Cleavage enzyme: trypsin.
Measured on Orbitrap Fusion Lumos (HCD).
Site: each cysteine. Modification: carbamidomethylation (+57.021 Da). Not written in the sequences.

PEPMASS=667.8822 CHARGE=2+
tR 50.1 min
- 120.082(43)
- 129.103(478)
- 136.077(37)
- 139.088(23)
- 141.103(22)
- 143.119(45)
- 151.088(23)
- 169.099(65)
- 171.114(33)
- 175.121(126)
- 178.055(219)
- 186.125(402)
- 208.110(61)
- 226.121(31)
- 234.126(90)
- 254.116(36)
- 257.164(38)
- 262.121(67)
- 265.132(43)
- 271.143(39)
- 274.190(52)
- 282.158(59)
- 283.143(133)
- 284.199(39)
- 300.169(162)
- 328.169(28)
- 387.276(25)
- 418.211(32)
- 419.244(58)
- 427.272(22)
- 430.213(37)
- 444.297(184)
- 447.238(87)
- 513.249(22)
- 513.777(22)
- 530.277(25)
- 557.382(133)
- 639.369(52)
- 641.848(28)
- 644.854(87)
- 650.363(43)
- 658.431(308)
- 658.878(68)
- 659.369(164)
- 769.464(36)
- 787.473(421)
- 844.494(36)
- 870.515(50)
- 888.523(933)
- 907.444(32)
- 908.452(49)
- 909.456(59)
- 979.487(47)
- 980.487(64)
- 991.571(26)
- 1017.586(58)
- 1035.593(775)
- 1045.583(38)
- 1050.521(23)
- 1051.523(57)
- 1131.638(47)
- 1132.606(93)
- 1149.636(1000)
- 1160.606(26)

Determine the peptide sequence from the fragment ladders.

Taking the precursor at m/z 667.8822 with its charge of 2+, we get a neutral mass of 1333.750 Da.

y series, read from the C-terminus, starting from water plus a proton (19.018):
y1 175.121: +156.103 = R
y2 274.190: +99.069 = V
y3 387.276: +113.086 = L/I
y4 444.297: +57.021 = G
y5 557.382: +113.085 = L/I
y6 658.431: +101.049 = T
y7 787.473: +129.042 = E
y8 888.523: +101.050 = T
y9 1035.593: +147.070 = F
y10 1149.636: +114.043 = N
Beyond the last y ion, up to the whole peptide (MH+): 185.12 = a gap that could be G + K

b ladder, read from the N-terminal end, beginning with a proton (1.007):
b2 186.125: +185.118 = a gap that could be G + K
b3 300.169: +114.044 = N
b4 447.238: +147.069 = F

These singly charged ions give only part of the sequence: <185.118>NFTETLGLVR. Each L may be isoleucine.

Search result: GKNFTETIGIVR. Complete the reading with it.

185.118 Da is GK, whose residues add up to 185.116.
The whole peptide comes to 1333.735 Da, against 1333.750 measured.

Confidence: firm
Labelled peaks:
* 120.082 = immonium F
* 143.119 = internal-IG-CO
* 169.099 = b(2)-NH3
* 171.114 = internal-IG
* 175.121 = y(1)
* 186.125 = b(2)
* 234.126 = internal-NF-CO
* 257.164 = y(2)-NH3
* 262.121 = internal-NF
* 274.190 = y(2)
* 282.158 = b(3)-H2O
* 283.143 = b(3)-NH3
* 284.199 = internal-IGI
* 300.169 = b(3)
* 387.276 = y(3)
* 419.244 = a(4)
* 427.272 = y(4)-NH3
* 430.213 = b(4)-NH3
* 444.297 = y(4)
* 447.238 = b(4)
* 530.277 = b(5)-H2O
* 557.382 = y(5)
* 639.369 = y(11)^2
* 658.431 = y(6)
* 658.878 = parent-H2O^2
* 659.369 = parent-NH3^2
* 769.464 = y(7)-H2O
* 787.473 = y(7)
* 870.515 = y(8)-H2O
* 888.523 = y(8)
* 1017.586 = y(9)-H2O
* 1035.593 = y(9)
* 1132.606 = y(10)-NH3
* 1149.636 = y(10)